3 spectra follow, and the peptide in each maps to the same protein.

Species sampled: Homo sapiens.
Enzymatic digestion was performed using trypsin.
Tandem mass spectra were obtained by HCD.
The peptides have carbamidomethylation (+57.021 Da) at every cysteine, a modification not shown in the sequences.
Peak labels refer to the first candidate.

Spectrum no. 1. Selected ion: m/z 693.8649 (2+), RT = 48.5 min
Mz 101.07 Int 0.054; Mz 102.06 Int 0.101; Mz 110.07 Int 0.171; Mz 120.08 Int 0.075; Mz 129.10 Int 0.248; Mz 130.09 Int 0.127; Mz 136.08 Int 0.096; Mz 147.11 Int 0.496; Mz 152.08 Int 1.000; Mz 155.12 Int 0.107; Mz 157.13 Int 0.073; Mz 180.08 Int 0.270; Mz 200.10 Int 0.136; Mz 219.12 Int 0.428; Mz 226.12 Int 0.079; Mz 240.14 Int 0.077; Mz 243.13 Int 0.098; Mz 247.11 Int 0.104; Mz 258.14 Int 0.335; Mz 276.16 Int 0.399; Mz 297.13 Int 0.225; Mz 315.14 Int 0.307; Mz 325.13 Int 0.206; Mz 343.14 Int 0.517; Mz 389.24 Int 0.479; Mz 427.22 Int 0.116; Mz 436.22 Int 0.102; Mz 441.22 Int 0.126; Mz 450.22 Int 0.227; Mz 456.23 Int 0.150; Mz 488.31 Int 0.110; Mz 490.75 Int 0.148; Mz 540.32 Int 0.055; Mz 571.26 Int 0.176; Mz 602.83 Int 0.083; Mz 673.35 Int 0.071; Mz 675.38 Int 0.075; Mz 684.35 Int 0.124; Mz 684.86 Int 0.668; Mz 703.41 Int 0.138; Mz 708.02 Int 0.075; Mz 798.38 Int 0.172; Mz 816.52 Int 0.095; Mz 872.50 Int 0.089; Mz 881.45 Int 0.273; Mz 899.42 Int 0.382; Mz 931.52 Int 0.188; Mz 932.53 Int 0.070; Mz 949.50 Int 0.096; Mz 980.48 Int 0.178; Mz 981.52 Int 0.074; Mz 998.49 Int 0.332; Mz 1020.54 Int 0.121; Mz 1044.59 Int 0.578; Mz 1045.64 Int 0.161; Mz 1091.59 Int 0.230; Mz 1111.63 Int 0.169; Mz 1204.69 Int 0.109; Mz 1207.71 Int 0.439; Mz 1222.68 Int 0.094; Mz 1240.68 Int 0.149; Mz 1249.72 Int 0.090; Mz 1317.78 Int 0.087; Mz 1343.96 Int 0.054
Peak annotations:
- E immonium, 102.06
- H immonium, 110.07
- y1-H2O, 129.10
- y1-NH3, 130.09
- Y immonium, 136.08
- y1, 147.11
- a1, 152.08
- b1, 180.08
- internal LE, 243.13
- y2-H2O, 258.14
- y2, 276.16
- a2, 315.14
- b2-H2O, 325.13
- b2, 343.14
- y3, 389.24
- b7 2+, 450.22
- prec-H2O 2+, 684.86
- b6, 798.38
- b7, 899.42
- y8, 931.52
- b8-H2O, 980.48
- b8, 998.49
- y9, 1044.59
Leading candidate: [Acetyl]-HYLDINTVLEK
Match probability: 0.99

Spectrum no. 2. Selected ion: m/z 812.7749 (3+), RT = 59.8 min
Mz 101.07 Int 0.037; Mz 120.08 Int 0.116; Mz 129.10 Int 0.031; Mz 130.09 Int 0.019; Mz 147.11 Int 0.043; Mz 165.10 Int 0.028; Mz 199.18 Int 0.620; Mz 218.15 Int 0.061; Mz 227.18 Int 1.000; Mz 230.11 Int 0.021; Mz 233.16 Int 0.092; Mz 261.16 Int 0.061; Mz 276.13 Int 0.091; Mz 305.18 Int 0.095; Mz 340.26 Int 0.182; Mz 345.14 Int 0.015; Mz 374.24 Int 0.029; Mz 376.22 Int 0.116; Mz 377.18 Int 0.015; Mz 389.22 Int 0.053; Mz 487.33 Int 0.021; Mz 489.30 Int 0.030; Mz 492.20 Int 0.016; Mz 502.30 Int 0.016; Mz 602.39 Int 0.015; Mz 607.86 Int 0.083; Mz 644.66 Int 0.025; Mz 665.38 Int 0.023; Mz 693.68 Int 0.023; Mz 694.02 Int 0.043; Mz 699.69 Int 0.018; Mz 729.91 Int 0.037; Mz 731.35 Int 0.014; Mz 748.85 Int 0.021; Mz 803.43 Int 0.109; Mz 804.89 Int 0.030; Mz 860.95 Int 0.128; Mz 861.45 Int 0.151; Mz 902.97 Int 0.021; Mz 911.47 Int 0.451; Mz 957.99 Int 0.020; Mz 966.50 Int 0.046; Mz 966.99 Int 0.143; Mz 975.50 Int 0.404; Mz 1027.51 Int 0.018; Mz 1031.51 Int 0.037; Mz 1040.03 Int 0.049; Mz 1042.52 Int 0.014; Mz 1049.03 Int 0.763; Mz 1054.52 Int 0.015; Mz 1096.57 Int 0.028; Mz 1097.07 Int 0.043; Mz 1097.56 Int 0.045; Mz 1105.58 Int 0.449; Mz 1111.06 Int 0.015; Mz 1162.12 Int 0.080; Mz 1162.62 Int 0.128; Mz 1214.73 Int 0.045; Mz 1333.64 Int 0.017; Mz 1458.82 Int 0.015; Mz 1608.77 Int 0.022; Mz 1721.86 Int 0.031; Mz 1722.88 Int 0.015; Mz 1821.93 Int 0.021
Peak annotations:
- Q immonium, 101.07
- F immonium, 120.08
- y1-H2O, 129.10
- y1-NH3, 130.09
- y1, 147.11
- a2, 199.18
- y2, 218.15
- b2, 227.18
- internal QT, 230.11
- internal IF-CO, 233.16
- internal IF, 261.16
- internal FQ, 276.13
- y3, 305.18
- b3, 340.26
- internal QTD, 345.14
- internal LIF, 374.24
- y4, 376.22
- internal FQT, 377.18
- internal IFQ, 389.22
- b4, 487.33
- y5, 489.30
- internal LIFQ, 502.30
- y6, 602.39
- y12 2+, 607.86
- y13 2+, 665.38
- y19 3+, 699.69
- y14 2+, 729.91
- y15 2+, 803.43
- y16 2+, 860.95
- y16 2+ M+1, 861.45
- y17-NH3 2+, 902.97
- y17 2+, 911.47
- y18-H2O 2+, 966.50
- y18-NH3 2+, 966.99
- y18 2+, 975.50
- y19-H2O 2+, 1040.03
- y19 2+, 1049.03
- y20-H2O 2+, 1096.57
- y20-NH3 2+, 1097.07
- y20 2+, 1105.58
- y21 2+, 1162.12
- y21 2+ M+1, 1162.62
- y12, 1214.73
- y17, 1821.93
Leading candidate: ILIFQTDFEDGIRSAQLIASAK
Match probability: 0.99

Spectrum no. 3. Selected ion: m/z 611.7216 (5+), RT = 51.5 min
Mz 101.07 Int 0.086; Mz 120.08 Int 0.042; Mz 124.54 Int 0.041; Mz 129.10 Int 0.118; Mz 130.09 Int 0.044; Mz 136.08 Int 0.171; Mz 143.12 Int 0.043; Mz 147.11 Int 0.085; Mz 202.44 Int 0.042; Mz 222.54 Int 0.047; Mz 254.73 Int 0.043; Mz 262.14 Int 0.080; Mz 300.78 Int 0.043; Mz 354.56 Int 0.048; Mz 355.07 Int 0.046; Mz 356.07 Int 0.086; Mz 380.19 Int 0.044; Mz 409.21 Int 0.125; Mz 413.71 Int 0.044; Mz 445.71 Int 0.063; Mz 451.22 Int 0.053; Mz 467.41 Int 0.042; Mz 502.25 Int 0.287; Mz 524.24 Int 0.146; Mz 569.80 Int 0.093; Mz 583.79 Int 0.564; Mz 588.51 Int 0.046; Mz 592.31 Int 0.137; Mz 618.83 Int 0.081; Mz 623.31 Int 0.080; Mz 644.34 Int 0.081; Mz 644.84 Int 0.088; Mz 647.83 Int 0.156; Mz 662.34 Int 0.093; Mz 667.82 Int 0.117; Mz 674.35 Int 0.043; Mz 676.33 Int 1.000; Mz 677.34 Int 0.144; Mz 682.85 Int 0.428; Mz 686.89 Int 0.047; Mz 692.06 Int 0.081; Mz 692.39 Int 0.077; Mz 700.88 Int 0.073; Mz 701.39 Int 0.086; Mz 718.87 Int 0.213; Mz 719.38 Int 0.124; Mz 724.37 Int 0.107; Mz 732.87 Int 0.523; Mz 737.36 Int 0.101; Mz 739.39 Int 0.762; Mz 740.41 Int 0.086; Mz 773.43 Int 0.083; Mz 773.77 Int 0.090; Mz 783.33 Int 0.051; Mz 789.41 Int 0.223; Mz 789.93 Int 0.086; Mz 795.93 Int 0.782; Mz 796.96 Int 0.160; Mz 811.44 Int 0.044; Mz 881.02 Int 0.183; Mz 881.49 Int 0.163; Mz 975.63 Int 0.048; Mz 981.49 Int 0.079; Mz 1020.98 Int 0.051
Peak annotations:
- Q immonium, 101.07
- F immonium, 120.08
- y1-H2O, 129.10
- y1-NH3, 130.09
- Y immonium, 136.08
- y1, 147.11
- y2, 262.14
- y3, 409.21
- b7 2+, 445.71
- b11 3+, 451.22
- b8 2+, 502.25
- y4, 524.24
- b9 2+, 583.79
- y5, 623.31
- b11-NH3 2+, 667.82
- y11-NH3 2+, 674.35
- b11 2+, 676.33
- y11 2+, 682.85
- b12 2+, 732.87
- y6, 737.36
- y12 2+, 739.39
- b19 3+, 773.43
- b13 2+, 789.41
- y13 2+, 795.93
- b20 3+, 811.44
Leading candidate: RDVM[Oxidation]TRDLYQGLLLQRVPFNVDFDK
Match probability: 0.99

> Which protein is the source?
E3 ubiquitin-protein ligase RNF213 (RNF213, Q63HN8).